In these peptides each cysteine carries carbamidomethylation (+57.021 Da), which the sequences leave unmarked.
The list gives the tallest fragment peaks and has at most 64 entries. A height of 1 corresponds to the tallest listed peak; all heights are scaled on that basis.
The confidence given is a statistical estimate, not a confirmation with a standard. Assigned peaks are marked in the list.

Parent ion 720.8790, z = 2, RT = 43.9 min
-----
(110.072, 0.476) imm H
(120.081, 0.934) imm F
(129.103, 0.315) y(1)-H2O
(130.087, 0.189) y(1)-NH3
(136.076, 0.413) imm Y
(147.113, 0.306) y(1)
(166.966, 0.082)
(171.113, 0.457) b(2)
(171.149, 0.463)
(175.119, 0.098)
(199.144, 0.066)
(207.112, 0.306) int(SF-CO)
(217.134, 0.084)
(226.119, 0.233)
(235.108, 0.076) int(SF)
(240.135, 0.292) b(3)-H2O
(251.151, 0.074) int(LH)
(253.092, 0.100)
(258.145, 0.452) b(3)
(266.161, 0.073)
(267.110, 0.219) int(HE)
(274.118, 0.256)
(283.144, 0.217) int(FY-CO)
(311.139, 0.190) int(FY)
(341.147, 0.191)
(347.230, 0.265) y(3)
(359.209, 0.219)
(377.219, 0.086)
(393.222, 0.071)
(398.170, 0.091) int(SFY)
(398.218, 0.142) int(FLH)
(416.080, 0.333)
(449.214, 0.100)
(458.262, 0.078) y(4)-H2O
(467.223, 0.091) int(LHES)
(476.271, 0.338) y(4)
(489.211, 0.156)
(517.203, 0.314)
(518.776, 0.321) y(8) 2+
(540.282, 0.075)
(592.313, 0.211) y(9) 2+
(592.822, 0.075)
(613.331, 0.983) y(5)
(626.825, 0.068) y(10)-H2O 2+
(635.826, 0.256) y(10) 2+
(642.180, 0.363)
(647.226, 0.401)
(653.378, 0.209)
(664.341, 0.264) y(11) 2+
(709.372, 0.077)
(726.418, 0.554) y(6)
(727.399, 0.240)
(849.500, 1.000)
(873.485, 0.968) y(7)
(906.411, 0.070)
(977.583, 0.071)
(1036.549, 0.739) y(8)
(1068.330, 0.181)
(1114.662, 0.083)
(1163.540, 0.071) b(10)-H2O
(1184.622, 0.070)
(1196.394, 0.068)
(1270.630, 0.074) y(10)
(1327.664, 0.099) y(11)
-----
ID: LGSFYFLHESLK
Estimated probability: 0.99
Modifications: none
Precursor error: -1.0 ppm
Backbone bonds with an ion: 10 of 11
Residues whose order the peaks leave open: S10-L11

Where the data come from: The analysed material came from Homo sapiens. Note that fragmentation was by HCD.